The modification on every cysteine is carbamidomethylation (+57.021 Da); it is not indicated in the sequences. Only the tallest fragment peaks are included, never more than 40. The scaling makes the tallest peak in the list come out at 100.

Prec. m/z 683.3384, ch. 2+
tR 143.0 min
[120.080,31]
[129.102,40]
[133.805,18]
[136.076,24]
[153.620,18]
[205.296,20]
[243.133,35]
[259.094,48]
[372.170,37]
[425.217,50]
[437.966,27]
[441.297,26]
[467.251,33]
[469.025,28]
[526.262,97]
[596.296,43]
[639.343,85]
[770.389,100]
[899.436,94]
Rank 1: (pyro)-QLLEEMLTSYR [confident]
Chemical formula: C60H96N14O20S | Precursor mass error: -1.7 ppm | Backbone bonds with an ion: 5 of 10 | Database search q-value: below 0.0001 | From protein: Protein phosphatase 1B (PPM1B, O75688) | Protein positions: 409-419 | Order not shown by the fragments: Q1-E4, S9-R11
Marked peaks:
- 136.076: imm Y
- 243.133: internal LE
- 259.094: internal EE
- 425.217: y3
- 467.251: b4
- 526.262: y4
- 596.296: b5
- 639.343: y5
- 770.389: y6
- 899.436: y7

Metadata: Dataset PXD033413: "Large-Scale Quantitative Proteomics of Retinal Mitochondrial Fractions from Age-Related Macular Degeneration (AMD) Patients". The biological source of the sample is Homo sapiens. The sample: material: retinal pigment epithelium, organelle-enriched fraction; clinical group: no AMD (Minnesota Grading System stage 1). Digest: trypsin. Measurements were performed with Orbitrap Fusion Lumos as the instrument.